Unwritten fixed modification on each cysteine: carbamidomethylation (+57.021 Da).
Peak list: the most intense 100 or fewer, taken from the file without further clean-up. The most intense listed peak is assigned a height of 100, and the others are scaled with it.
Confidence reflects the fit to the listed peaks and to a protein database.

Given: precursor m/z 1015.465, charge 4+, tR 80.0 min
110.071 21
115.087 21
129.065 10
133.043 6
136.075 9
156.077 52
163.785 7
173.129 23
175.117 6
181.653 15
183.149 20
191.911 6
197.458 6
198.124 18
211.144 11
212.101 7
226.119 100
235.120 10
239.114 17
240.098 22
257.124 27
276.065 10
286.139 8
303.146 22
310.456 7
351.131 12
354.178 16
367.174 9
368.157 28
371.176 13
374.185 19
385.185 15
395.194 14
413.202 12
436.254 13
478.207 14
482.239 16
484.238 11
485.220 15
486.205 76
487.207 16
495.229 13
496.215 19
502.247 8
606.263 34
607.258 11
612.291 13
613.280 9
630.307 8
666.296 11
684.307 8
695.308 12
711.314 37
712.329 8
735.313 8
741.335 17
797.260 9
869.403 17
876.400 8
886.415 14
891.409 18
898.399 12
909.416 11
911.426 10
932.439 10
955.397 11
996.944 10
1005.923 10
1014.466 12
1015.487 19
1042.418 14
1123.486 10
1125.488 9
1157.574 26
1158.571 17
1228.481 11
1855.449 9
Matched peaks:
  156.077 y1 +H
  303.146 y2 +F
  374.185 y3 +A
  502.247 y4 +Q
  630.307 y5 +Q
  886.415 y7 +QQ
  876.400 y14^2
  711.314 y17^3 +HDQ
  911.426 b8
  485.220 y4-17
  613.280 y5-17
  741.335 y6-17
  371.176 y6-17^2
  869.403 y7-17
  1125.488 y9-17
  173.129 a2
  286.139 int VDA
  354.178 int QQP
  385.185 int QQQ
  413.202 int DPTV
  436.254 int LPQP
  478.207 int PHDQ
  482.239 int QQPQ
  484.238 int PTVDA
  486.205 int PLCD
  606.263 int PHDQQ
  684.307 int PLCDPT
  110.071 H immonium
  133.043 C(cam) immonium
  136.075 Y immonium
  487.207 int PLCD isotope
Best hit: SLPQPLCDPTVDASGYEPHDQQPQQQQQQQQQAFH
Est. probability: 0.90
Calculated mass: 4057.8249 Da
Share of listed intensity explained: 45%
Protein's organism: Mycobacterium tuberculosis

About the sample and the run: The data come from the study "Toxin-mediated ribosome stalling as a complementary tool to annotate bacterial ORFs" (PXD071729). The sample was taken from Mycobacterium tuberculosis H37Rv. Digested with trypsin. The peptides were measured on Orbitrap Eclipse.